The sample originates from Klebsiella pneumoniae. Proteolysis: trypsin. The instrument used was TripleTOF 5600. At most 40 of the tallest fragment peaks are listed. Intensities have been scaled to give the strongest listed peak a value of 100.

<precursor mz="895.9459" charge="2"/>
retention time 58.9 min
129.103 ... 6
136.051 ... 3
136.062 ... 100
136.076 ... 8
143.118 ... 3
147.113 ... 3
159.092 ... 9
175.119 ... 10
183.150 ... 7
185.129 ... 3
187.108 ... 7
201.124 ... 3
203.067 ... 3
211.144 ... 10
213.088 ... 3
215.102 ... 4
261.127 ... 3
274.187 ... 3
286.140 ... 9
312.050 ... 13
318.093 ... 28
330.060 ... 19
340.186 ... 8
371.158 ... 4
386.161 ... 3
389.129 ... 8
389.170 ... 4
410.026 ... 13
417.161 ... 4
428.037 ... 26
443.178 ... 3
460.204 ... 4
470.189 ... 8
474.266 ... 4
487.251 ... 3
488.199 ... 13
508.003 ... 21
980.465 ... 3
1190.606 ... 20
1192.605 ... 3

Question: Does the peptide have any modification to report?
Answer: No modification to report.

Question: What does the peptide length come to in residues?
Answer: 17 residues in total.

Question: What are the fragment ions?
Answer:
y1-H2O+ 129.103
y1+ 147.113
b2+ 203.067
internal-DVA 286.140
b3+ 318.093
internal-PLE 340.186
b4+ 417.161
a5+ 460.204
b5-H2O+ 470.189
y5+ 474.266
b5+ 488.199
y9+ 980.465
y11+ 1190.606

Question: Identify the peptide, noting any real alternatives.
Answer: SDDVALPLEFTEAAANK (99%)

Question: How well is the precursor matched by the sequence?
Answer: Using the theoretical m/z of 895.9440, one obtains an error of +2.1 ppm.

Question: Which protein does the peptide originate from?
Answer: Iron-sulfur cluster insertion protein ErpA (erpA, A6T4W0), residues 2 to 18.

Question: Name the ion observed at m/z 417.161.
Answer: At m/z 417.161 the ion is b4+, which denotes the first 4 residues (SDDV), charge 1+.

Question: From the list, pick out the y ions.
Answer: y1, y5, y9 and y11.